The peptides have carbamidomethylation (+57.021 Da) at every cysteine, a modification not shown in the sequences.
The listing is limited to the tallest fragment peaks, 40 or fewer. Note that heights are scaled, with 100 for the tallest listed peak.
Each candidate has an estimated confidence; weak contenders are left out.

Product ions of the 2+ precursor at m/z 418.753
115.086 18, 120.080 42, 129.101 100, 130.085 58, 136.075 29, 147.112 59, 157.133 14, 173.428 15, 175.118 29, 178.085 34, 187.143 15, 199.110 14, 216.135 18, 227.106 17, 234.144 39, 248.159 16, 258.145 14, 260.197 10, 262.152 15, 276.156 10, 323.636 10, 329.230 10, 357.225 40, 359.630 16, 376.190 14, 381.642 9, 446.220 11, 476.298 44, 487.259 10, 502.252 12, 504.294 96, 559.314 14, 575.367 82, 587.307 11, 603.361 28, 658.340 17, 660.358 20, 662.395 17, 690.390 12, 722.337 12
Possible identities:
1. RSLFVSK 90%
Modifications: none; Molecular formula: C38H65N11O10; Calculated monoisotopic mass: 835.4916 Da; Intensity explained: 63%; Cleavages seen: 4 of 6; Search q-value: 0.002; Species: Fusobacterium nucleatum; Observed mass: 835.491 Da; Residues the ladder does not order: R1-L3
Explained peaks: y1 +K (147.112), y2 +S (234.144), b3 +RSL (357.225), b4 +F (504.294), b5 +V (603.361), b6 +S (690.390), y1-H2O (129.101), y1-NH3 (130.085), y2-H2O (216.135), y6-H2O (662.395), b4-NH3 (487.259), a3 (329.230), a4 (476.298), a5 (575.367), imm. F (120.080)

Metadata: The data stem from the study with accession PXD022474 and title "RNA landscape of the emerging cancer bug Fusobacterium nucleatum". Sample species: Fusobacterium nucleatum subsp. nucleatum ATCC 23726. The study maps the RNA landscape of Fusobacterium nucleatum and tests the regulatory sRNA FoxI by proteomics. Total protein or outer membrane fractions were analysed from bacteria carrying an empty vector, a FoxI overexpression plasmid, or a plasmid expressing the mutant FoxI-3C, with a gel region of interest analysed. Conditions of this sample: strain: ATCC 23726. Proteins were digested with trypsin. Instrument: Orbitrap Fusion, HCD.